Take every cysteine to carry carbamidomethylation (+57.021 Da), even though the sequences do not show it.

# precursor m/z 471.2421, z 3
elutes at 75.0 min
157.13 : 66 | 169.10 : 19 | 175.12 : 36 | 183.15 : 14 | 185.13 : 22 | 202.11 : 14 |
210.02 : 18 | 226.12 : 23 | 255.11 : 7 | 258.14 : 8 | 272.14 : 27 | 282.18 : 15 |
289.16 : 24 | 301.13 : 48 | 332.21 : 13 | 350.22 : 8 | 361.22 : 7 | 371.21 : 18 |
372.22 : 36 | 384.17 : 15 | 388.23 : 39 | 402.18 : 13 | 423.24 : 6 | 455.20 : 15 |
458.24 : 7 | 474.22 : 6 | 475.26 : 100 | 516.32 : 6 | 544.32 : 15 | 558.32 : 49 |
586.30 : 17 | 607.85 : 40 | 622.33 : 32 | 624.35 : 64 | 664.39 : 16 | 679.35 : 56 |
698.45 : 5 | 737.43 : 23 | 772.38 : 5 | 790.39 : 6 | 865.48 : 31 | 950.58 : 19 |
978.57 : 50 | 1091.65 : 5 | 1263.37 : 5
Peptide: YHTAIFGFSVNR
Est. probability: 0.99
Modifications: none
Formula: C66H94N18O17
Cleavages seen: 9 of 11
Protein match: Apolipoprotein B-100 (apoba, A0A1S3SQ44)
Protein positions: 4064-4075
Peak annotations:
157.13 : 66 AI-CO internal | 169.10 : 19 n/a | 175.12 : 36 y1 | 183.15 : 14 n/a | 185.13 : 22 AI internal | 202.11 : 14 n/a |
210.02 : 18 n/a | 226.12 : 23 n/a | 255.11 : 7 n/a | 258.14 : 8 n/a | 272.14 : 27 y2-NH3 | 282.18 : 15 n/a |
289.16 : 24 y2 | 301.13 : 48 b2 | 332.21 : 13 n/a | 350.22 : 8 n/a | 361.22 : 7 n/a | 371.21 : 18 n/a |
372.22 : 36 n/a | 384.17 : 15 b3-H2O | 388.23 : 39 y3 | 402.18 : 13 b3 | 423.24 : 6 HTAI internal | 455.20 : 15 b4-H2O |
458.24 : 7 n/a | 474.22 : 6 n/a | 475.26 : 100 y4 | 516.32 : 6 n/a | 544.32 : 15 n/a | 558.32 : 49 n/a |
586.30 : 17 b5 | 607.85 : 40 n/a | 622.33 : 32 y5 | 624.35 : 64 n/a | 664.39 : 16 n/a | 679.35 : 56 y6 |
698.45 : 5 n/a | 737.43 : 23 n/a | 772.38 : 5 b7-H2O | 790.39 : 6 b7 | 865.48 : 31 n/a | 950.58 : 19 n/a |
978.57 : 50 n/a | 1091.65 : 5 n/a | 1263.37 : 5 n/a

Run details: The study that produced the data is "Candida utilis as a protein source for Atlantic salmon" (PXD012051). Material from Salmo salar was analysed. Recorded for this sample: material: blood plasma. Enzyme used for proteolysis: trypsin. Acquisition instrument: Q Exactive.